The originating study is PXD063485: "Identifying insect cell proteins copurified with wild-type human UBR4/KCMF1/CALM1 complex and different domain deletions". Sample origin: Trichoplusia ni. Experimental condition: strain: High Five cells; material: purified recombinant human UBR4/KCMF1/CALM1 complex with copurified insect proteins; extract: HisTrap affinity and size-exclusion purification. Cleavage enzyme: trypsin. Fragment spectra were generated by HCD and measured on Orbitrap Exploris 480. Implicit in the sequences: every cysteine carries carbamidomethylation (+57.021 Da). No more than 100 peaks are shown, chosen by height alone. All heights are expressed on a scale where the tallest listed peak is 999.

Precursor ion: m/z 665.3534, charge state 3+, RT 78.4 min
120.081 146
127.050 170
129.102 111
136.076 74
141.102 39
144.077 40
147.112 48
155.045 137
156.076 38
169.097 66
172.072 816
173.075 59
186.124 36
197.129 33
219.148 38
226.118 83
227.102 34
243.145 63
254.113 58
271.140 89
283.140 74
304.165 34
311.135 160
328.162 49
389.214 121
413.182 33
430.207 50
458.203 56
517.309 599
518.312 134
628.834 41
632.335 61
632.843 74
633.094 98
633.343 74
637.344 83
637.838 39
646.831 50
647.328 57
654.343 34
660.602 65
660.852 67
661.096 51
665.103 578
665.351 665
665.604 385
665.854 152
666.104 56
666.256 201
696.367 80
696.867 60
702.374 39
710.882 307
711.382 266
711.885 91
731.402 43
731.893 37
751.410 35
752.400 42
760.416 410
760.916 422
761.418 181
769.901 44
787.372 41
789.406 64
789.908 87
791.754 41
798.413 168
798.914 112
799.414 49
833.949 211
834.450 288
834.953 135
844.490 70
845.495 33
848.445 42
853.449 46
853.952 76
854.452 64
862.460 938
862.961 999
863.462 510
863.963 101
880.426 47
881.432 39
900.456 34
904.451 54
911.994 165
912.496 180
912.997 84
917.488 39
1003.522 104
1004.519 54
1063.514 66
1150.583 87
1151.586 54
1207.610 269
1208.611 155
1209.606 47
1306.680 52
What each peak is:
y15 2+ isotope	862.96
y15 2+	862.46
b2	172.07
prec 3+	665.35
y4	517.31
y15 2+ 2nd isotope	863.46
y13 2+ isotope	760.92
y13 2+	760.42
y12 2+	710.88
y14 2+ isotope	834.45
y12 2+ isotope	711.38
y14 2+	833.95
y13 2+ 2nd isotope	761.42
y16 2+ isotope	912.50
y16 2+	911.99
b4-NH3	311.14
F immonium	120.08
b2-NH3	155.05
y14 2+ 2nd isotope	834.95
y4 isotope	518.31
y1-H2O	129.10
y15 2+ 3rd isotope	863.96
y12 2+ 2nd isotope	711.89
b3	271.14
y16 2+ 2nd isotope	913.00
y11 2+	637.34
y15-NH3 2+	853.95
y7	844.49
y15-NH3 2+ isotope	854.45
a3	243.15
y5	632.34
b2 isotope	173.08
b3-NH3	254.11
b5-NH3	458.20
int(TRGD)	430.21
b4	328.16
y1	147.11
y15-H2O 2+	853.45
y6	731.40
y11-NH3 2+	628.83
a2	144.08
y12-NH3 2+	702.37
y13-H2O 2+	751.41
int(VGF)	304.17
y7 isotope	845.50
Possible identities:
#1 GNVGFVFTRGDLVDVRDK - 0.99
Chemical formula: C88H140N26O27 | Protein: 60S acidic ribosomal protein P0 (LOC113492956, A0A7E5VDX7) | Taxon: Trichoplusia ni | Neutral mass: 1993.038 Da | Residues whose order the peaks leave open: G1-N2, T8-D11, V15-D17